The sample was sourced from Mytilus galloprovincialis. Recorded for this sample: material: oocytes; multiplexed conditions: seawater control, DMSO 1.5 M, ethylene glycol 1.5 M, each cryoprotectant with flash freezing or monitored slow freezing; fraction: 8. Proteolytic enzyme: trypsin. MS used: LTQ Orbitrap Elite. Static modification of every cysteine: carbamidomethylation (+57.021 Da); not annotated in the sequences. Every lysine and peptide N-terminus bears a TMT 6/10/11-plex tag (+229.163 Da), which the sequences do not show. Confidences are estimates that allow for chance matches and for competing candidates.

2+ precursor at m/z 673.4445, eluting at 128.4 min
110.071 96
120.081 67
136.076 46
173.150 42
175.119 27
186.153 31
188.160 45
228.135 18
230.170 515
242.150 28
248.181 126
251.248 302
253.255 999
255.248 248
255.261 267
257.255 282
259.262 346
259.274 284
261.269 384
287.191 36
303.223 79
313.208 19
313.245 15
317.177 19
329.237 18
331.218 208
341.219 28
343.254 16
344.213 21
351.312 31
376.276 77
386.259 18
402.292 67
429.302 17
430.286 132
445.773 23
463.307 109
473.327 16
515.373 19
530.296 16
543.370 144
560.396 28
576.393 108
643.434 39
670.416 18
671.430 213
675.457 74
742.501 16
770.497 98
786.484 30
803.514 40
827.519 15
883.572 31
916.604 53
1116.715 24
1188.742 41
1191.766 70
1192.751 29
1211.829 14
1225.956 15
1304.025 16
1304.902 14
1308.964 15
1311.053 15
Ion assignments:
376.276 y1
463.307 y2
576.393 y3
675.457 y4
803.514 y5
916.604 y6
331.218 b1
430.286 b2
543.370 b3
671.430 b4
770.497 b5
883.572 b6
786.484 y5-NH3
303.223 a1
402.292 a2
515.373 a3
643.434 a4
742.501 a5
341.219 int(VLQ)
230.170 whole tag
Leading candidate: TVLQVLSK - 99%
Mods: only the fixed ones
Monoisotopic mass: 1344.8746 Da
Error: -0.1 ppm
Species: Mytilus galloprovincialis
Measured neutral mass: 1344.874 Da